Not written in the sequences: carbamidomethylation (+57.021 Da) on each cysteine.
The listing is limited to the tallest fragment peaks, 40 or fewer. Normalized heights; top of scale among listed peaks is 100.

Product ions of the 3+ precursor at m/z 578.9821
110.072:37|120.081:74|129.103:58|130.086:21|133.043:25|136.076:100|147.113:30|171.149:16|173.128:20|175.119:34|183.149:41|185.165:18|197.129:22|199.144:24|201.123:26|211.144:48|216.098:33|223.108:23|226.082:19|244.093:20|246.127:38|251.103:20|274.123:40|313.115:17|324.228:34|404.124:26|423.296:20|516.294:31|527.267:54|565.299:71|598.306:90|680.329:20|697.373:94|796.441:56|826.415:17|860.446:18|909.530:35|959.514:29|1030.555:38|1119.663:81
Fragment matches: 175.119 y1 | 527.267 y5 | 598.306 y6 | 697.373 y7 | 796.441 y8 | 909.530 y9 | 1119.663 y11 | 244.093 b2 | 404.124 b3 | 826.415 b7 | 226.082 b2-H2O | 216.098 a2 | 324.228 int(PLL) | 423.296 int(IVPL) | 110.072 immonium H | 133.043 immonium C(cam)
Putative IDs:
1) NECIVPLLVVAGAHSR | secure, 99%
Elemental formula: C75H127N23O22S | Calculated mass: 1733.9247 Da | Explained intensity: 45% | Cleavages seen: 9 of 15 | Observed mass: 1733.924 Da

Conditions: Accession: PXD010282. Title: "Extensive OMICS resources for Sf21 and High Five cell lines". The study's record names Spodoptera frugiperda and Trichoplusia ni. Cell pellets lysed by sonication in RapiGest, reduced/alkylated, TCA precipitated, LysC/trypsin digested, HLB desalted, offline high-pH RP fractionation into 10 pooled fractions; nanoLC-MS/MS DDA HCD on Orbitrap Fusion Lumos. The proteins underwent trypsin digestion. Where isotope peaks gave a fragment's charge, it was converted to its singly charged m/z.